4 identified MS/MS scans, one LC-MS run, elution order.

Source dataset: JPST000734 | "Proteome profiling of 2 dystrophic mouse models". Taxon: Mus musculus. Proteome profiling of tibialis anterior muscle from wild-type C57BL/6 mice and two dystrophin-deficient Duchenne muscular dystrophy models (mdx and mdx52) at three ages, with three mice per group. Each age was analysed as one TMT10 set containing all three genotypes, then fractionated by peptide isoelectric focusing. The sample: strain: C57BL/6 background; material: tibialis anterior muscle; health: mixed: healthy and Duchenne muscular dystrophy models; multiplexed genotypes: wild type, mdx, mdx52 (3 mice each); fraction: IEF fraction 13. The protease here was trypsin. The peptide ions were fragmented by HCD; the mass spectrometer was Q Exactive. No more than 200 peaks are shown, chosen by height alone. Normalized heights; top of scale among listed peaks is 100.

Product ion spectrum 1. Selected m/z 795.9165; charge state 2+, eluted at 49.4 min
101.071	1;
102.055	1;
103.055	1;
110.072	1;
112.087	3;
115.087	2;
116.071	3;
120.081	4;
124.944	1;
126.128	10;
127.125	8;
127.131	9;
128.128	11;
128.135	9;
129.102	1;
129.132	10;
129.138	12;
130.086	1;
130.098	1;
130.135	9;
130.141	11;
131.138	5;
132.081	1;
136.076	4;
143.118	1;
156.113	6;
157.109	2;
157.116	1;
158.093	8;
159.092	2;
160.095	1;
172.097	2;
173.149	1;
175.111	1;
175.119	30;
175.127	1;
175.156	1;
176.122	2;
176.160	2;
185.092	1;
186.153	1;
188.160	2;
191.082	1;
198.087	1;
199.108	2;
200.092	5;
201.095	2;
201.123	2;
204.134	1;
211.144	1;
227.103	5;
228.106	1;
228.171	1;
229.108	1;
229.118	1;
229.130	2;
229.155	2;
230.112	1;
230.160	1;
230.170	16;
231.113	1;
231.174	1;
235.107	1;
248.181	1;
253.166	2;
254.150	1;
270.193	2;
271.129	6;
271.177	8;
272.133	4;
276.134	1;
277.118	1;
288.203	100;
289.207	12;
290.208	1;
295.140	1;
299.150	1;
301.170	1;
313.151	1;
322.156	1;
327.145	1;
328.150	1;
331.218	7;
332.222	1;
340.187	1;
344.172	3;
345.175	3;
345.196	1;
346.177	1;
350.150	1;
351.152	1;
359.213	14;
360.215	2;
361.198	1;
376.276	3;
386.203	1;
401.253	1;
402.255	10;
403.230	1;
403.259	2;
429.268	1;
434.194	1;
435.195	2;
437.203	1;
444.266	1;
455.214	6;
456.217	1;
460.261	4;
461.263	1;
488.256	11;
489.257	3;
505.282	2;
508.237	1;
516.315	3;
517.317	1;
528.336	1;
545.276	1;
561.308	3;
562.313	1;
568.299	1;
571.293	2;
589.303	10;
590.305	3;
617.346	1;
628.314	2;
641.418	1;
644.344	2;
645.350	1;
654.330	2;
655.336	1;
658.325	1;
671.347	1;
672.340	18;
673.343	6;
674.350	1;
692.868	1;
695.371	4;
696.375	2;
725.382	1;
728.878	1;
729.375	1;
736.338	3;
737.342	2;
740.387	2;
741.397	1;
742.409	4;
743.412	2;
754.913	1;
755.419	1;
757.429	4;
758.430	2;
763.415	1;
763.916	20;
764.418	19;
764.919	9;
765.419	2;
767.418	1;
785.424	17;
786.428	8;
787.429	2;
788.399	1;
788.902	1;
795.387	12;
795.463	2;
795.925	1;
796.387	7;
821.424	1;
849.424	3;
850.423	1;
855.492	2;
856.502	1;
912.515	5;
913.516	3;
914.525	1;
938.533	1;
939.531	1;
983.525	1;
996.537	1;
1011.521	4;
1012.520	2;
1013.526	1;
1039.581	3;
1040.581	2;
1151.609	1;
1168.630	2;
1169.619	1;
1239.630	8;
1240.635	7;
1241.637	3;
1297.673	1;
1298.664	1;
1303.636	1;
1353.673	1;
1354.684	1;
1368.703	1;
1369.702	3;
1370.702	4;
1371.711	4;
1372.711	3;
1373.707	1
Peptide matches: {"[TMT6plex]-EQ[Deamidated]TM[Oxidation]LPELDLR": "99%"}
Peaks accounted for: immonium E = 102.055, immonium R-NH3 = 112.087, tag reporter = 126.128, tag reporter = 127.125, tag reporter = 127.131, tag reporter = 128.128, tag reporter = 128.135, tag reporter = 129.132, tag reporter = 129.138, tag reporter = 130.135, tag reporter = 130.141, tag reporter = 131.138, y1-H2O = 157.109, y1-NH3 = 158.093, y1 = 175.119, y1 iso1 = 176.122, PE-CO internal = 199.108, LD-CO internal = 201.123, LP internal = 211.144, PE internal = 227.103, PE internal iso1 = 228.106, LD internal = 229.118, intact tag = 230.170, intact tag iso1 = 231.174, y2-H2O = 270.193, y2-NH3 = 271.177, y2 = 288.203, y2 iso1 = 289.207, y2 iso2 = 290.208, a1 = 331.218, a1 iso1 = 332.222, LPE internal = 340.187, b1 = 359.213, b1 iso1 = 360.215, y3-NH3 = 386.203, y3 = 403.230, PELD internal = 455.214, PELD internal iso1 = 456.217, a2 = 460.261, a2 iso1 = 461.263, b2 = 488.256, b2 iso1 = 489.257, y4 = 516.315, y4 iso1 = 517.317, a3 = 561.308, a3 iso1 = 562.313, PELDL internal = 568.299, b3-H2O = 571.293, b3 = 589.303, b3 iso1 = 590.305, b4-CH4SO = 672.340, b4-CH4SO iso1 = 673.343, b4-CH4SO iso2 = 674.350, y6-NH3 = 725.382, b4 = 736.338, b4 iso1 = 737.342, y6 = 742.409, y6 iso1 = 743.412, precursor-CH4SO++ = 763.916, precursor-CH4SO++ iso1 = 764.418, precursor-CH4SO++ iso2 = 764.919, precursor-CH4SO++ iso3 = 765.419, b5-CH4SO = 785.424, b5-CH4SO iso1 = 786.428, b5-CH4SO iso2 = 787.429, a5 = 821.424, b5 = 849.424, b5 iso1 = 850.423, y7 = 855.492, y7 iso1 = 856.502, y8-CH4SO = 938.533, y8-CH4SO iso1 = 939.531, b7-CH4SO = 1011.521, b7-CH4SO iso1 = 1012.520, b7-CH4SO iso2 = 1013.526, y9-CH4SO = 1039.581, y9-CH4SO iso1 = 1040.581, b9-CH4SO = 1239.630, b9-CH4SO iso1 = 1240.635, b9-CH4SO iso2 = 1241.637, b9 = 1303.636

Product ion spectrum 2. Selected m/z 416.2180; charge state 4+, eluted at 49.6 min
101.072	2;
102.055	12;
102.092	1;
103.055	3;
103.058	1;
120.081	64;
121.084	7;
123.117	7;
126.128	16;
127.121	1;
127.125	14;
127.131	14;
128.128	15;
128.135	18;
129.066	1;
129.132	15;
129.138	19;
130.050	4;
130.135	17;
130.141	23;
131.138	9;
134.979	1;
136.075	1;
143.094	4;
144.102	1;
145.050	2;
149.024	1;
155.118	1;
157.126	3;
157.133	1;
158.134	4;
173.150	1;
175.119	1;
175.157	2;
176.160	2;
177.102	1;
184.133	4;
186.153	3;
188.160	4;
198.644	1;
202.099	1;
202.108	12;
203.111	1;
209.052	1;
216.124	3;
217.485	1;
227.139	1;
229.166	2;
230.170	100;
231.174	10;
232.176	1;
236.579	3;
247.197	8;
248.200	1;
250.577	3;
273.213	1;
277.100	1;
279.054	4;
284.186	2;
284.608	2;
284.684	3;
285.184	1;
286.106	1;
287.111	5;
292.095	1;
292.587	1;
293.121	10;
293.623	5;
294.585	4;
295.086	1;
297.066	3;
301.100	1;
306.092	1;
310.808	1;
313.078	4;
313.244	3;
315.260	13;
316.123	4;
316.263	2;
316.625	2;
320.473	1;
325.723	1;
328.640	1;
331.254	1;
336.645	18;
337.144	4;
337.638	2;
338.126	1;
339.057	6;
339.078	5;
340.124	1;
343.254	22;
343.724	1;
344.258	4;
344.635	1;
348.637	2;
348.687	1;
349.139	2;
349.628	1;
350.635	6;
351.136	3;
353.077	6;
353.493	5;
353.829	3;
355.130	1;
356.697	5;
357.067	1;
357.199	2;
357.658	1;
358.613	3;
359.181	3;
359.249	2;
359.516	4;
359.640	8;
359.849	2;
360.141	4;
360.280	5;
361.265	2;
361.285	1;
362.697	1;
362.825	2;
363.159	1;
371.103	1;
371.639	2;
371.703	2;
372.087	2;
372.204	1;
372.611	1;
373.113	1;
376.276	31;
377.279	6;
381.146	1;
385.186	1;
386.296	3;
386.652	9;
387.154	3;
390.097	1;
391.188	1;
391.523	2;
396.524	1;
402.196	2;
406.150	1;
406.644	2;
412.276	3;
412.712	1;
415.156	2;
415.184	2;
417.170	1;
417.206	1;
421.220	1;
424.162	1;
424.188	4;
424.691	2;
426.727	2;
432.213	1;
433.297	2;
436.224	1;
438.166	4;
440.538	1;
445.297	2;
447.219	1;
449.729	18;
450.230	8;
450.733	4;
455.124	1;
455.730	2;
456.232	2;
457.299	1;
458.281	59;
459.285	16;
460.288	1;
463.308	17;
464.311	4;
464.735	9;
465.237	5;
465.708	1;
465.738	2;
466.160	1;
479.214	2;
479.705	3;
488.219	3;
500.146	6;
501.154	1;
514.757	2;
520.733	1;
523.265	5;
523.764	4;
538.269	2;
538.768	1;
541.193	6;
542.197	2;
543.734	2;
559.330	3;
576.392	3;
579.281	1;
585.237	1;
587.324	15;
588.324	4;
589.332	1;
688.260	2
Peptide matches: {"[TMT6plex]-LDEFGEQLSK[TMT6plex], carrying a calcium ion in place of two protons (+37.947 Da) at an undetermined site": "90%"}
Peaks accounted for: immonium Q = 101.072, immonium E = 102.055, immonium E iso1 = 103.058, immonium F = 120.081, immonium F iso1 = 121.084, tag reporter = 126.128, tag reporter = 127.121, tag reporter = 127.125, tag reporter = 127.131, tag reporter = 128.128, tag reporter = 128.135, tag reporter = 129.132, tag reporter = 129.138, tag reporter = 130.135, tag reporter = 130.141, tag reporter = 131.138, intact tag = 230.170, intact tag iso1 = 231.174, intact tag iso2 = 232.176, a1 = 315.260, a1 iso1 = 316.263, b1 = 343.254, y4-H2O++ = 343.724, b1 iso1 = 344.258, GE[Cation:Ca]Q internal = 353.077, y1-NH3 = 359.249, FGE[Cation:Ca] internal = 372.087, y1 = 376.276, y1 iso1 = 377.279, y5++ = 436.224, y2-H2O = 445.297, y6-H2O++ = 455.730, y6-H2O++ iso1 = 456.232, b2 = 458.281, b2 iso1 = 459.285, b2 iso2 = 460.288, y2 = 463.308, y2 iso1 = 464.311, y6++ = 464.735, y6++ iso1 = 465.237, y6++ iso2 = 465.738, GE[Cation:Ca]QL internal = 466.160, FGE[Cation:Ca]Q internal = 500.146, y7++ = 538.269, y7++ iso1 = 538.768, a3 = 559.330, y3 = 576.392, b3 = 587.324, b3 iso1 = 588.324, b3 iso2 = 589.332

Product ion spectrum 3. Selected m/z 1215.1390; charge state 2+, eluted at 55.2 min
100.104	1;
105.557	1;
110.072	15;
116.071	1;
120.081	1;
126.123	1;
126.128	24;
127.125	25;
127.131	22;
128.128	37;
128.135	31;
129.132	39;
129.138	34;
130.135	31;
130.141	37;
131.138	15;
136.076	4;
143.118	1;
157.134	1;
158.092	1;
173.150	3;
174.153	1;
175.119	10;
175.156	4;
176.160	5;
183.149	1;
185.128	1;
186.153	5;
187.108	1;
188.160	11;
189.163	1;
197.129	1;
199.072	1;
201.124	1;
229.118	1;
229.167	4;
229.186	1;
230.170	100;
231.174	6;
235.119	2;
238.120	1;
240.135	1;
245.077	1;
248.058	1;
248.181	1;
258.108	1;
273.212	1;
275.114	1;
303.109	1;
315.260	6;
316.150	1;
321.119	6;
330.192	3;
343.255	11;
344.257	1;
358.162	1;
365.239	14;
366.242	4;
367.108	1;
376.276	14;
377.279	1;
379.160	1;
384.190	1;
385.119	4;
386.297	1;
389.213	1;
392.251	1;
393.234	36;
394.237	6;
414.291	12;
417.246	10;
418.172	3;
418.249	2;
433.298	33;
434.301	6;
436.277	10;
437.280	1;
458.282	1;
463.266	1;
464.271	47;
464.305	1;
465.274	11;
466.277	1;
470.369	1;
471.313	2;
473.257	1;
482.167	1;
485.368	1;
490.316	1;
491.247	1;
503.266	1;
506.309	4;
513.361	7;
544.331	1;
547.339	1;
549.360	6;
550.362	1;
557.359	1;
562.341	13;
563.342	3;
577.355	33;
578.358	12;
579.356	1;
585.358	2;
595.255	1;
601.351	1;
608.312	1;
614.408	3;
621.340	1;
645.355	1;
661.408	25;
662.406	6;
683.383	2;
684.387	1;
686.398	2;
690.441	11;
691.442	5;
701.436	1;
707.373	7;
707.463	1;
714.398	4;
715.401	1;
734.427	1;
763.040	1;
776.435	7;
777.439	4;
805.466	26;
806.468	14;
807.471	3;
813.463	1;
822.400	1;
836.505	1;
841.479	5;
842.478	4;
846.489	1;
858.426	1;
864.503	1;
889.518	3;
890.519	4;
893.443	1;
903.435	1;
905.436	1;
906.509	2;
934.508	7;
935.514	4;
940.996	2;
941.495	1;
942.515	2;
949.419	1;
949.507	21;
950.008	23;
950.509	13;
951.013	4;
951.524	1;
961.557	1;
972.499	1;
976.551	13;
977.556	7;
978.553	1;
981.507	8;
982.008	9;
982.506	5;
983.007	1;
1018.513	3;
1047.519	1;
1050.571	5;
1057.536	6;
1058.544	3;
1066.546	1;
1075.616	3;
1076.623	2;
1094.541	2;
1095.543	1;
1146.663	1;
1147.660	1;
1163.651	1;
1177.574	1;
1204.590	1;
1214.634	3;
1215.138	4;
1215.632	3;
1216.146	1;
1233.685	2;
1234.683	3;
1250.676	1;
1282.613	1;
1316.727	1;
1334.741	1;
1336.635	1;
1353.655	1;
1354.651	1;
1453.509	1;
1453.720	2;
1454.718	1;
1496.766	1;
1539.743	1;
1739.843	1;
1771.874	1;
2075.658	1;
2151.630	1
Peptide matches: {"[TMT6plex]-YALLDEC[Carbamidomethyl]TSAVSIDVEGK[TMT6plex] via the M+1 peak": "99%"}
Peaks accounted for: tag reporter = 126.123, tag reporter = 126.128, tag reporter = 127.125, tag reporter = 127.131, tag reporter = 128.128, tag reporter = 128.135, tag reporter = 129.132, tag reporter = 129.138, tag reporter = 130.135, tag reporter = 130.141, tag reporter = 131.138, immonium Y = 136.076, AL-CO internal = 157.134, AL internal = 185.128, VS internal = 187.108, SI internal = 201.124, LD internal = 229.118, intact tag = 230.170, intact tag iso1 = 231.174, DE internal = 245.077, SID internal = 316.150, LDE internal = 358.162, a1 = 365.239, a1 iso1 = 366.242, y1 = 376.276, y1 iso1 = 377.279, b1 = 393.234, b1 iso1 = 394.237, y2 = 433.298, y2 iso1 = 434.301, a2 = 436.277, a2 iso1 = 437.280, b2 = 464.271, b2 iso1 = 465.274, b2 iso2 = 466.277, y3-H2O = 544.331, a3 = 549.360, a3 iso1 = 550.362, y3 = 562.341, y3 iso1 = 563.342, b3 = 577.355, b3 iso1 = 578.358, b3 iso2 = 579.356, y4 = 661.408, y4 iso1 = 662.406, b4 = 690.441, b4 iso1 = 691.442, y5 = 776.435, y5 iso1 = 777.439, b5 = 805.466, b5 iso1 = 806.468, b5 iso2 = 807.471, y6 = 889.518, y6 iso1 = 890.519, a6 = 906.509, b6 = 934.508, b6 iso1 = 935.514, y7 = 976.551, y7 iso1 = 977.556, y7 iso2 = 978.553, a7 = 1066.546, y8 = 1075.616, y8 iso1 = 1076.623, b7 = 1094.541, b7 iso1 = 1095.543, y9 = 1146.663, y9 iso1 = 1147.660, b8-H2O = 1177.574, precursor++ = 1214.634, precursor++ iso1 = 1215.138, precursor++ iso2 = 1215.632, y10 = 1233.685, y10 iso1 = 1234.683, b9 = 1282.613, y11-H2O = 1316.727, y11 = 1334.741, b10 = 1353.655, b10 iso1 = 1354.651

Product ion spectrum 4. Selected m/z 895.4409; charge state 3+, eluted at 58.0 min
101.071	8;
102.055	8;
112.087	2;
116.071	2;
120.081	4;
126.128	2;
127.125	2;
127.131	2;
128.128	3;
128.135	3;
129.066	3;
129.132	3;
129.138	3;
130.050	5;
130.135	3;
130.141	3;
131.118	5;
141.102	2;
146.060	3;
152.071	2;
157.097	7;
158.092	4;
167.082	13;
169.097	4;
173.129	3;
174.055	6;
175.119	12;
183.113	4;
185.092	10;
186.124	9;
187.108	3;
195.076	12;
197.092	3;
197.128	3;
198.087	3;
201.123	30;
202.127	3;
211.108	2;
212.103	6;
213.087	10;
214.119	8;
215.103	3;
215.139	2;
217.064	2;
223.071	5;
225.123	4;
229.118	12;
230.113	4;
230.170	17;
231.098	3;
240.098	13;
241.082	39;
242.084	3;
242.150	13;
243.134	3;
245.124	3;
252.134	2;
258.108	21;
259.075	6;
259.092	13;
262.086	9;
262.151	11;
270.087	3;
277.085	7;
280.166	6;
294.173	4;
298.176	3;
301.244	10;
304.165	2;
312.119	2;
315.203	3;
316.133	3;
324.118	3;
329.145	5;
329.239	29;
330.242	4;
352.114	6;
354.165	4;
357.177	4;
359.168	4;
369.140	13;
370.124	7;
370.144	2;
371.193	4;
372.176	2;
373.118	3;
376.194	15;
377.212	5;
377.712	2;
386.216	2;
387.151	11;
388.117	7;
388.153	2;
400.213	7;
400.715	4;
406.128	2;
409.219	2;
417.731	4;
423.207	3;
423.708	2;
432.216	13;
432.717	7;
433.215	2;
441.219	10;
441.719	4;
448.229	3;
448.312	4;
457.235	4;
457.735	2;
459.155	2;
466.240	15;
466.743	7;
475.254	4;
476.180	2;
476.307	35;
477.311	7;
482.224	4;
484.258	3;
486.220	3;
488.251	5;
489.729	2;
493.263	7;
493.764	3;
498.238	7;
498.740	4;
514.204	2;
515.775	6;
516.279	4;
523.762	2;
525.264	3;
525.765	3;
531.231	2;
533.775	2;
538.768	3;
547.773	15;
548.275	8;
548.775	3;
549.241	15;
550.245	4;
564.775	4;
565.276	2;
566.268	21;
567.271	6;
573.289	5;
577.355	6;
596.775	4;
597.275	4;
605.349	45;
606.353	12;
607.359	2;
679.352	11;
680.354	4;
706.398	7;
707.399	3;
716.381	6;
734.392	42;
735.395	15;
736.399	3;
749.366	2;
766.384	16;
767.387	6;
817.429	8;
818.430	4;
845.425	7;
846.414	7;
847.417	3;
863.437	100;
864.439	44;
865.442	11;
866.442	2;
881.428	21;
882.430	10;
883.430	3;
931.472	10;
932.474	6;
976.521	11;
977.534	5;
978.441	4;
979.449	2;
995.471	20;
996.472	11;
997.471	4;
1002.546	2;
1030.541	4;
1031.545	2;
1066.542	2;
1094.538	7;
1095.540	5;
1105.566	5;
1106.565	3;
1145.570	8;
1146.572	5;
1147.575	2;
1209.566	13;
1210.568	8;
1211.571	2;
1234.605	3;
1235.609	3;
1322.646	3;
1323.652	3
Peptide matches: {"[TMT6plex]-VFEEM[Oxidation]NVDLQEELPSLW[Trp->Kynurenin]NSR": "90%"}
Peaks accounted for: immonium Q = 101.071, immonium E = 102.055, immonium R-NH3 = 112.087, immonium F = 120.081, tag reporter = 126.128, tag reporter = 127.125, tag reporter = 127.131, tag reporter = 128.128, tag reporter = 128.135, tag reporter = 129.132, tag reporter = 129.138, tag reporter = 130.135, tag reporter = 130.141, PS-CO internal = 157.097, y1-NH3 = 158.092, PS-H2O internal = 167.082, SL-CO internal = 173.129, y1 = 175.119, SL-H2O internal = 183.113, PS internal = 185.092, NV-CO internal = 186.124, VD-CO internal = 187.108, SL internal = 201.123, SL internal iso1 = 202.127, NV internal = 214.119, VD internal = 215.103, EL-CO internal = 215.139, EL-H2O internal = 225.123, DL internal = 229.118, QE-CO internal = 230.113, intact tag = 230.170, EE-CO internal = 231.098, QE-H2O internal = 240.098, EE-H2O internal = 241.082, EE-H2O internal iso1 = 242.084, LQ internal = 242.150, EL internal = 243.134, y2-NH3 = 245.124, QE internal = 258.108, EM[Oxidation]-H2O internal = 259.075, EE internal = 259.092, M[Oxidation]N internal = 262.086, y2 = 262.151, EM[Oxidation] internal = 277.085, LPS-H2O internal = 280.166, LPS internal = 298.176, a1 = 301.244, LW[Trp->Kynurenin] internal = 304.165, NVD internal = 329.145, b1 = 329.239, b1 iso1 = 330.242, EEL-H2O internal = 354.165, DLQ internal = 357.177, y3-NH3 = 359.168, QEE-H2O internal = 369.140, QEE-H2O internal iso1 = 370.144, LQE internal = 371.193, EEL internal = 372.176, y3 = 376.194, QEE internal = 387.151, EEM[Oxidation]-H2O internal = 388.117, QEE internal iso1 = 388.153, EEM[Oxidation] internal = 406.128, a2 = 448.312, M[Oxidation]NVD internal = 476.180, b2 = 476.307, b2 iso1 = 477.311, DLQE internal = 486.220, PSLW[Trp->Kynurenin] internal = 488.251, y4-NH3 = 549.241, y4-NH3 iso1 = 550.245, y4 = 566.268, y4 iso1 = 567.271, a3 = 577.355, b3 = 605.349, b3 iso1 = 606.353, b3 iso2 = 607.359, y5 = 679.352, y5 iso1 = 680.354, a4 = 706.398, a4 iso1 = 707.399, b4-H2O = 716.381, b4 = 734.392, b4 iso1 = 735.395, b4 iso2 = 736.399, y6 = 766.384, y6 iso1 = 767.387, b5-CH4SO = 817.429, b5-CH4SO iso1 = 818.430, y14++ = 845.425, y7-NH3 = 846.414, y7-NH3 iso1 = 847.417, y7 = 863.437, y7 iso1 = 864.439, y7 iso2 = 865.442, y7 iso3 = 866.442, b5 = 881.428, b5 iso1 = 882.430, b5 iso2 = 883.430, b6-CH4SO = 931.472, b6-CH4SO iso1 = 932.474, y8 = 976.521, b6-NH3 = 978.441, b6-NH3 iso1 = 979.449, b6 = 995.471, b6 iso1 = 996.472, b6 iso2 = 997.471, b7-CH4SO = 1030.541, b7-CH4SO iso1 = 1031.545, a7 = 1066.542, b7 = 1094.538, b7 iso1 = 1095.540, y9 = 1105.566, y9 iso1 = 1106.565, b8-CH4SO = 1145.570, b8-CH4SO iso1 = 1146.572, b8-CH4SO iso2 = 1147.575, b8 = 1209.566, b8 iso1 = 1210.568, b8 iso2 = 1211.571, y10 = 1234.605, y10 iso1 = 1235.609, b9 = 1322.646, b9 iso1 = 1323.652